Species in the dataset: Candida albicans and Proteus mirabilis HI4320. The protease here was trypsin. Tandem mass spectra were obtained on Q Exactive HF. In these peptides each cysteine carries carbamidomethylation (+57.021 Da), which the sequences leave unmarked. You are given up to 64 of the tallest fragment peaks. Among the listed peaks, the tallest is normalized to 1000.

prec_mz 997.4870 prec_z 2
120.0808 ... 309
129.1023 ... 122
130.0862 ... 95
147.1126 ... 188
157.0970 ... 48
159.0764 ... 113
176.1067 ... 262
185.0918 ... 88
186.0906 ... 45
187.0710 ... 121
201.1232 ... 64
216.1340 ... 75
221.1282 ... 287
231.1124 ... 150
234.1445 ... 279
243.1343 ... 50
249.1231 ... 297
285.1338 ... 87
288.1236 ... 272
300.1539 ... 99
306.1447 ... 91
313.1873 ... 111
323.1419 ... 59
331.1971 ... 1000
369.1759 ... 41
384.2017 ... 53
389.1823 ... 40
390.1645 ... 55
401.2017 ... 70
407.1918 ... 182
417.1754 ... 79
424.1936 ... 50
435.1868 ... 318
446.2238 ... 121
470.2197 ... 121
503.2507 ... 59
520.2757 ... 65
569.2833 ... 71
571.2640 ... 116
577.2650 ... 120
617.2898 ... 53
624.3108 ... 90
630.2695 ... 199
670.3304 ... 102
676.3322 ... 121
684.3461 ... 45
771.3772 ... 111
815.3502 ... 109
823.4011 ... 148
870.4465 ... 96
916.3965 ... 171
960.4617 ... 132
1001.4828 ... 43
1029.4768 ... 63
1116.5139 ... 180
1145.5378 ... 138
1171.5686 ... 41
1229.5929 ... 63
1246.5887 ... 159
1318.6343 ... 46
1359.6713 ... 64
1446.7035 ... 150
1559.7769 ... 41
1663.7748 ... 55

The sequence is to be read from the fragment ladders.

Precursor m/z = 997.4870, charge = 2+, neutral mass = 1992.959 Da.

y fragments, read from the C-terminus, starting with one water and one proton (19.018):
y1 147.1126: +128.0948 = K
y2 234.1445: +87.0319 = S
y3 331.1971: +97.0526 = P
y4 446.2238: +115.0267 = D
y5 577.2650: +131.0412 = M
y6 676.3322: +99.0672 = V
y7 823.4011: +147.0689 = F
y8 960.4617: +137.0606 = H
y10 1145.5378: +185.0761 = possibly A + N, or G + Q
y11 1246.5887: +101.0509 = T
y12 1359.6713: +113.0826 = L/I
y13 1446.7035: +87.0322 = S
y14 1559.7769: +113.0734 = L/I
Gap from the last y ion to MH+: 434.19 = a stretch of undetermined residues

From the N-terminus, the b series, with one proton (1.007) as its origin:
b2 249.1231: +248.1158 = possibly F + T
b3 306.1447: +57.0216 = G
b4 435.1868: +129.0421 = E
b(n) 1171.5686: +736.3818 = a stretch of undetermined residues
b(n) 1318.6343: +147.0657 = F
b(n) 1663.7748: +345.1405 = a stretch of undetermined residues
Beyond the last b ion, up to the whole peptide (MH+, less water): 312.18 = a stretch of undetermined residues

That gives {248.1158}GELSLT{185.0761}HFVMDPSK; these steps do not settle the rest. L = Leu or Ile.

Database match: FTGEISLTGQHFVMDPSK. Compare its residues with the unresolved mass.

- FT: calculated 248.116, observed 248.1158
- GQ: calculated 185.080, observed 185.0761
The peptide's calculated mass is 1992.962 Da.

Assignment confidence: 0.99
Ions assigned: 147.11 (y_1), 234.14 (y_2), 331.20 (y_3), 446.22 (y_4), 577.27 (y_5), 676.33 (y_6), 823.40 (y_7), 960.46 (y_8), 1145.54 (y_10), 1246.59 (y_11), 1359.67 (y_12), 1446.70 (y_13), 1559.78 (y_14), 249.12 (b_2), 306.14 (b_3), 435.19 (b_4), 1171.57 (b_11), 1318.63 (b_12), 1663.77 (b_15), 129.10 (y_1-H2O), 130.09 (y_1-NH3), 216.13 (y_2-H2O), 313.19 (y_3-H2O), 231.11 (b_2-H2O), 417.18 (b_4-H2O), 617.29 (b_6-H2O), 221.13 (a_2), 407.19 (a_4), 157.10 (int(PS-CO)), 159.08 (int(TG)), 185.09 (int(PS)), 187.07 (int(GE)), 201.12 (int(IS)), 243.13 (int(EI)), 285.13 (int(HF)), 300.15 (int(GEI)), 384.20 (int(HFV)), 401.20 (int(TGEI)), 424.19 (int(TGQH)), 120.08 (immonium F)